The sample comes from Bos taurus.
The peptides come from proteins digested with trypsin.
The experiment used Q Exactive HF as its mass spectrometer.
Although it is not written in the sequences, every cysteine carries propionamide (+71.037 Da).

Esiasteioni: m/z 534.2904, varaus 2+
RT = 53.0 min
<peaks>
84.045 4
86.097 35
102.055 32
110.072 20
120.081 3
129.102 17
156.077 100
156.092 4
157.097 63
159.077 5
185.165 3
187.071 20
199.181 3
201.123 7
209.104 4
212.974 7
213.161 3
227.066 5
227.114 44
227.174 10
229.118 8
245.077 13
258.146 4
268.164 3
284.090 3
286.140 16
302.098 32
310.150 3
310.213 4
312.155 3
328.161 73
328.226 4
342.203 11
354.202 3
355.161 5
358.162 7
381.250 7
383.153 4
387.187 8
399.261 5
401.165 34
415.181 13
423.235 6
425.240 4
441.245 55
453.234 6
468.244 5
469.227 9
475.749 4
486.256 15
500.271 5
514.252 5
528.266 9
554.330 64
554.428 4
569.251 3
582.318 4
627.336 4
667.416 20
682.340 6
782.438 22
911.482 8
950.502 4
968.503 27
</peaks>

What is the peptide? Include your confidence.
VGEDILITAH [very high]

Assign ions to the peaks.
156.077 [y1]; 328.161 [y3]; 554.330 [y5]; 157.097 [b2]; 441.245 [y4]; 227.114 [y2]; 86.097 [imm(L/I)]; 401.165 [b4]; 102.055 [imm(E)]; 302.098 [GED internal]; 968.503 [y9]; 782.438 [y7]; 110.072 [imm(H)]; 667.416 [y6]; 187.071 [GE internal]; 129.102 [a2]; 286.140 [b3]; 486.256 [a5]; 245.077 [ED internal]; 415.181 [GEDI internal]; 342.203 [DIL internal]; 227.174 [IL internal]; 229.118 [DI internal]; 911.482 [y8]; 201.123 [DI-CO internal]; 358.162 [EDI internal]; 423.235 [y4-H2O]; 514.252 [b5]; 159.077 [GE-CO internal]; 399.261 [LITA internal]; 227.066 [ED-H2O internal]; 328.226 [LIT internal]; 310.213 [LIT-H2O internal]; 258.146 [a3]; 209.104 [y2-H2O]; 627.336 [b6]; 84.045 [imm(E-H2O)]; 475.749 [y9-H2O++]; 950.502 [y9-H2O]; 383.153 [b4-H2O]; 310.150 [y3-H2O]; 199.181 [IL-CO internal]; 284.090 [GED-H2O internal]

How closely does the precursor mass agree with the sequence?
The m/z calculates to 534.2902, so the error is +0.3 ppm.

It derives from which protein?
Acyl-coenzyme A thioesterase 13 (ACOT13, F6QGE6), residues 179 to 188.

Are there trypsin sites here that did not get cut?
Missed sites: 0.